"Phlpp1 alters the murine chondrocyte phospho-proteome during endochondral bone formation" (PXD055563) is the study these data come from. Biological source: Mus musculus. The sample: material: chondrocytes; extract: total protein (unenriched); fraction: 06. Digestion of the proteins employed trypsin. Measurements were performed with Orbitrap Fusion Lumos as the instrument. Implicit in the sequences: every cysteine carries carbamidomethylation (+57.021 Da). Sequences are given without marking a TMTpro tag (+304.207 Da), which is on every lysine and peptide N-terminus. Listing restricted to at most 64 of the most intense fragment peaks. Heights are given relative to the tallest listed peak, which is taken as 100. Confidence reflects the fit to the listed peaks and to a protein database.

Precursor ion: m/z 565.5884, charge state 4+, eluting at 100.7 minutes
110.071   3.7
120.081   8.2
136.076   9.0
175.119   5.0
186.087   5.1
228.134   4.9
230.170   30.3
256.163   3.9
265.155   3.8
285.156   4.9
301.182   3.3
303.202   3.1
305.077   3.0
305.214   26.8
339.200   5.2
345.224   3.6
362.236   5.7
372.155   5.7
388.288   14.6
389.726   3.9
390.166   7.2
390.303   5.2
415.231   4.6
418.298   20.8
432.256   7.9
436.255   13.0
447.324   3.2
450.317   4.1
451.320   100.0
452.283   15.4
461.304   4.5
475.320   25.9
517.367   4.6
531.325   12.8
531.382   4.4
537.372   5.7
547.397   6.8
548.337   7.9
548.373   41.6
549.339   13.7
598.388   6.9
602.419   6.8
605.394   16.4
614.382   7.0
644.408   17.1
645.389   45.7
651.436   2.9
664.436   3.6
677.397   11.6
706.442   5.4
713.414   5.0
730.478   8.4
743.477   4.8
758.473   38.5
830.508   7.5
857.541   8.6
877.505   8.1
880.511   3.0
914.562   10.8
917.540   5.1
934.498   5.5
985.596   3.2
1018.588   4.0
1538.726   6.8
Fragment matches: 451.320 -> y1, 548.373 -> y2, 605.394 -> y3, 303.202 -> y3++, 706.442 -> y4, 877.505 -> y6, 362.236 -> b1, 475.320 -> b2, 645.389 -> b4, 758.473 -> b5, 857.541 -> b6, 914.562 -> b7, 985.596 -> b8, 447.324 -> a2, 730.478 -> a5, 186.087 -> internal GQ, 228.134 -> internal VGA, 285.156 -> internal VGQ, 305.214 -> whole tag
Peptide candidates:
  GIP[Oxidation]GIVGAVGQIGNTGPK	75%
Observed mass: 2258.324 Da